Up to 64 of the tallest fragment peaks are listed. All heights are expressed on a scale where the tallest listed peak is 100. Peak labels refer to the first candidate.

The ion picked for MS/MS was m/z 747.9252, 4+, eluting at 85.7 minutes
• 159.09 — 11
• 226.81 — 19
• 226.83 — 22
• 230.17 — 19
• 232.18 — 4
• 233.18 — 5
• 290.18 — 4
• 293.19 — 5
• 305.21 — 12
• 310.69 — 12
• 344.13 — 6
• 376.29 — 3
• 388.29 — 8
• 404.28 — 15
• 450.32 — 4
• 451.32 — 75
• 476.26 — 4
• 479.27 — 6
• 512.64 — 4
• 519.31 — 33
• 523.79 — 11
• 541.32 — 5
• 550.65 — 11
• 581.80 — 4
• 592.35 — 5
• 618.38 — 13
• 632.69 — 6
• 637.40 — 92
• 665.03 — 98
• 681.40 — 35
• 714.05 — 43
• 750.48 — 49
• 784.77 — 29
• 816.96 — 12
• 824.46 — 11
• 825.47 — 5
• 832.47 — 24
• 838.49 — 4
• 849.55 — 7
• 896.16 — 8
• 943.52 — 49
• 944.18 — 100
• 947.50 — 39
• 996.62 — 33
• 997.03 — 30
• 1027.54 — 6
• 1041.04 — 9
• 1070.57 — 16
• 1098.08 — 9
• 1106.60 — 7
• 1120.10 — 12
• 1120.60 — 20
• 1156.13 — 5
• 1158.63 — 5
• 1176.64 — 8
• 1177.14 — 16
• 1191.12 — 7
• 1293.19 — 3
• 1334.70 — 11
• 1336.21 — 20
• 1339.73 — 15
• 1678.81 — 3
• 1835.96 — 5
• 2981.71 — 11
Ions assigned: [(665.03, "b12^3"), (637.40, "y2"), (451.32, "y1"), (750.48, "y3"), (714.05, "b13^3"), (947.50, "b6"), (681.40, "y11^3"), (519.31, "b2"), (996.62, "y5"), (997.03, "b12^2"), (784.77, "b15^3"), (832.47, "b5"), (1120.60, "b14^2 M+1"), (1177.14, "y14-H2O^2"), (1070.57, "b13^2"), (404.28, "b1"), (1339.73, "y8"), (618.38, "b3"), (1120.10, "b14^2"), (310.69, "y2-NH3^2"), (305.21, "whole tag"), (816.96, "b9-NH3^2"), (159.09, "W immonium"), (550.65, "b9^3"), (1176.64, "b15^2"), (849.55, "y4"), (344.13, "internal-PMD"), (825.47, "b9^2"), (512.64, "b8^3"), (376.29, "a1")]
Peptide matches:
1. (tmtpro)-VDVVDDK(tmtpro)RNPMDFVLWK(tmtpro), 99%
Modified residues: a TMTpro tag on the N-terminus, a TMTpro tag on K7 and a TMTpro tag on K17
Theoretical neutral mass: 2987.6724 Da
Precursor mass error: -0.2 ppm
Precursor neutral mass: 2987.672 Da
Stretches of unproven order: V4-D5, K7-R8, P10-D12

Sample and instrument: The peptides come from proteins digested with trypsin. Spectra were acquired on Orbitrap Fusion Lumos.